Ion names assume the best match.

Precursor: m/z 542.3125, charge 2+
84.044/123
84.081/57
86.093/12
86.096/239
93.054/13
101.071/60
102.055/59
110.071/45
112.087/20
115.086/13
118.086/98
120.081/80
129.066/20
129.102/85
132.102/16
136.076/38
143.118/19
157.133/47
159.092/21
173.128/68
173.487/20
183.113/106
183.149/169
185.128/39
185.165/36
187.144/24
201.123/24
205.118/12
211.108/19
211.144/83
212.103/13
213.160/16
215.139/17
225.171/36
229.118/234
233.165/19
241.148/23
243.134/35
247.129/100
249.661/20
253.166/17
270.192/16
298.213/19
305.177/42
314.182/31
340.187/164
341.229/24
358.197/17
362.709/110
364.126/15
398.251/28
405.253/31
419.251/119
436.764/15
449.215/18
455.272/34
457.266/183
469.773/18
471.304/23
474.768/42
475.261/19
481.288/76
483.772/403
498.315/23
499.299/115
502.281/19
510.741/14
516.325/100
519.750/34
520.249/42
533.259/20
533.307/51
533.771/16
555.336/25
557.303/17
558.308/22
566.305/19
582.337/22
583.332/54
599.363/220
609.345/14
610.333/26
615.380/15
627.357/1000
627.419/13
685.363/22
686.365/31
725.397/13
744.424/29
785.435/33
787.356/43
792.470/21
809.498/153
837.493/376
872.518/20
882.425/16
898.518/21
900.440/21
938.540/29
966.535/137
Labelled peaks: y1 +V (118.086), y2 +E (247.129), y4 +PL (457.266), b2 +RL (270.192), b3 +A (341.229), b4 +G (398.251), b5 +T (499.299), b6 +Q (627.357), b6(2+) (314.182), b7(2+) +P (362.709), b8 +L (837.493), b8(2+) (419.251), b9 +E (966.535), b9(2+) (483.772), y2-H2O (229.118), b2-NH3 (253.166), b5-H2O (481.288), b5-H2O(2+) (241.148), b6-H2O (609.345), b6-NH3 (610.333), b6-H2O(2+) (305.177), b9-H2O(2+) (474.768), b9-NH3(2+) (475.261), a5 (471.304), a6 (599.363), a8 (809.498), a9 (938.540), parent-H2O(2+) (533.307), AG internal (129.066), LA-CO internal (157.133), PL-CO internal (183.149), LA internal (185.128), PL internal (211.144), LE-CO internal (215.139), LE internal (243.134), PLE internal (340.187), imm. E-H2O (84.044), imm. L/I (86.096), imm. Q (101.071), imm. E (102.055), imm. R-NH3 (112.087)
Candidate peptides:
#1 RLAGTQPLEV: near certain
Modifications: none; Chemical formula: C47H82N14O15; Calculated mass: 1082.6084 Da; Intensity explained: 74%; Source protein: Ubiquitin-like modifier-activating enzyme 1 (UBA1, P22314); Position in protein: 678-687; Protein's organism: Homo sapiens; Stretches of unproven order: R1-L2

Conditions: The sample analysed here came from Homo sapiens. Sample details: run type: fraction series; strain: SK-N-MC expressing HLA-A*02:01; material: cells; health: Ewing sarcoma; treatment: interferon gamma; dose: 100 IU/mL; time: 24 h; extract: HLA class I peptides (bb7.2 immunoprecipitation); fraction: 7. The samples were not digested with a protease. MS instrument: Orbitrap Fusion | fragmentation: HCD.